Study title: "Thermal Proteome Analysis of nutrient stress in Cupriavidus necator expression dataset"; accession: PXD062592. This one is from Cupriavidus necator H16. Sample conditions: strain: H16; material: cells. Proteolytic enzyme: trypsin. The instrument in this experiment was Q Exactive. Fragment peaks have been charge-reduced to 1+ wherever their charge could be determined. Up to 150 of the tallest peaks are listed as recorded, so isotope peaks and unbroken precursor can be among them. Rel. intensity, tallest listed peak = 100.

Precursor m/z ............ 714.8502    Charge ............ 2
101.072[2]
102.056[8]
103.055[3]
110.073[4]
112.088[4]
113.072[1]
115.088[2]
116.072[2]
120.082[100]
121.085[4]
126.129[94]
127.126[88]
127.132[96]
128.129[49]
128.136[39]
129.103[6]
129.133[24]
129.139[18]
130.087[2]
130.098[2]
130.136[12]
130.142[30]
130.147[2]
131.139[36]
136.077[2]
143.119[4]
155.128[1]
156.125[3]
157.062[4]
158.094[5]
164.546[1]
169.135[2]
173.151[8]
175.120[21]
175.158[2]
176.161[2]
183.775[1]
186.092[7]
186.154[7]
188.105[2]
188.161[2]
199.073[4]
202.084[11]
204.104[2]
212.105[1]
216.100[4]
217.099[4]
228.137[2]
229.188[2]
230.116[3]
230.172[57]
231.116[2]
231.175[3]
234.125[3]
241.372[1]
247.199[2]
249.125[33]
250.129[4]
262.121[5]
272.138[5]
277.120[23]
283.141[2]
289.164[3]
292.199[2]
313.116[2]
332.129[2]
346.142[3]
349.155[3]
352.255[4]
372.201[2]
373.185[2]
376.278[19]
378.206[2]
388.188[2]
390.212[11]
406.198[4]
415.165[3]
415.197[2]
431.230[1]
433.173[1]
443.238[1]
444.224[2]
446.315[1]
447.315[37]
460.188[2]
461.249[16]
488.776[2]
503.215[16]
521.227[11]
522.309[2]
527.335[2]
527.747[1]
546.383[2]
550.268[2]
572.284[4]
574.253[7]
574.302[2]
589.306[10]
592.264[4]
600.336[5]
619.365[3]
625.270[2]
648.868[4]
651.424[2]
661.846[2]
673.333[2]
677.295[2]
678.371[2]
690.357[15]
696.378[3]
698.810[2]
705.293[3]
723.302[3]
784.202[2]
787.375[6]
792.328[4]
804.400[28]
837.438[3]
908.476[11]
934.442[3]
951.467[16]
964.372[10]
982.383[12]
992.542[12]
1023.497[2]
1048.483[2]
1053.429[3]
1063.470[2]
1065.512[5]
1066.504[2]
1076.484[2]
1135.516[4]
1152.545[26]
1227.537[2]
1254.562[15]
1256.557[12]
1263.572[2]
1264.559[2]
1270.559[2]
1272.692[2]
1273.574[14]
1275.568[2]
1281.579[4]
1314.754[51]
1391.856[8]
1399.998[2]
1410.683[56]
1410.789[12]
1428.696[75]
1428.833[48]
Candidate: [+229.1629]-C[+57.0215]DAM[+15.9949]SGDAK[+229.1629]
How sure: 90%
Competing matches: none close
Modified residues: a TMT 6/10/11-plex tag on the N-terminus, carbamidomethylation on C1, oxidation on M4 and a TMT 6/10/11-plex tag on K9
Calculated mass: 1427.6790 Da
Share of listed intensity explained: 45%
Source protein: Conserved hypothetical periplasmic protein (H16_B0584, Q0K3P3)
Protein positions: 181-189
Organism: Cupriavidus necator
Explained peaks: 376.278 y1 | 447.315 y2 | 619.365 y4 | 723.302 b4 | 982.383 b7 | 1053.429 b8 | 705.293 b4-H2O | 792.328 b5-H2O | 964.372 b7-H2O | 1428.696 parent | 230.172 tag ion | 126.129 tag reporter | 127.126 tag reporter | 127.132 tag reporter | 128.129 tag reporter | 128.136 tag reporter | 129.133 tag reporter | 129.139 tag reporter | 130.136 tag reporter | 130.142 tag reporter | 130.147 tag reporter | 131.139 tag reporter | 231.175 tag ion 13C